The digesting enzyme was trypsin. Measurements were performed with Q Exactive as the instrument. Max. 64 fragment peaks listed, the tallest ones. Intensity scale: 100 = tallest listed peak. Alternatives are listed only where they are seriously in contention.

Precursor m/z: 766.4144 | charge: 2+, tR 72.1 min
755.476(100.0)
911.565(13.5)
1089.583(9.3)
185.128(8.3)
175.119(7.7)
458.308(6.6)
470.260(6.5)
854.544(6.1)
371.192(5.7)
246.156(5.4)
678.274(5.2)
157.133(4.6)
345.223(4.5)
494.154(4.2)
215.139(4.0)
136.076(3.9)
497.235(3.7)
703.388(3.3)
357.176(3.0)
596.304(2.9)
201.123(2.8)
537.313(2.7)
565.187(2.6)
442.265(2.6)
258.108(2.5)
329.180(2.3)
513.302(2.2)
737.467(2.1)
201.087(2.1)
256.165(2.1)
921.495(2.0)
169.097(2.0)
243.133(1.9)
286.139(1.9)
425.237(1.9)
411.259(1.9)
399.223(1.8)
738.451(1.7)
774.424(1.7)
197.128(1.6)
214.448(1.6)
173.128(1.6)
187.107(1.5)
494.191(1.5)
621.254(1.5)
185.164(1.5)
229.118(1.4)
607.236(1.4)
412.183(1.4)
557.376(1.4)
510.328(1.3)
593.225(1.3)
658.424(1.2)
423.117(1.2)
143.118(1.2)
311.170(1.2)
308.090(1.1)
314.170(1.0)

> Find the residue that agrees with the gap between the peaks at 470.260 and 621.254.
A residue mass of 150.994, that of cysteine (C) with trioxidation, matches the observed gap of 150.994.

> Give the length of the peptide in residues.
It has 15 residues.

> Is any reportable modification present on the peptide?
Yes, record trioxidation on C6.

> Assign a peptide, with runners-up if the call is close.
  LAADVC[+47.9847]GVPTVLVAR 0.90

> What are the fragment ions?
157.133 -> a2+, 173.128 -> int TV-CO, 175.119 -> y1+, 185.128 -> b2+, 197.128 -> int VP, 201.123 -> int TV, 246.156 -> y2+, 256.165 -> b3+, 258.108 -> int AAD, 286.139 -> int ADV, 308.090 -> int VC[+47.9847]G, 345.223 -> y3+, 357.176 -> int AADV, 371.192 -> b4+, 411.259 -> int PTVL, 423.117 -> int DVC[+47.9847]G, 442.265 -> a5+, 458.308 -> y4+, 470.260 -> b5+, 510.328 -> int PTVLV, 557.376 -> y5+, 621.254 -> b6+, 658.424 -> y6+, 678.274 -> b7+, 737.467 -> y7-H2O+, 738.451 -> y7-NH3+, 755.476 -> y7+, 854.544 -> y8+, 911.565 -> y9+

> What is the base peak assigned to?
mz=755.476; ion=y7+; description=the last 7 residues (PTVLVAR), charge 1+

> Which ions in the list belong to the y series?
y1, y2, y3, y4, y5, y6, y7, y8 and y9.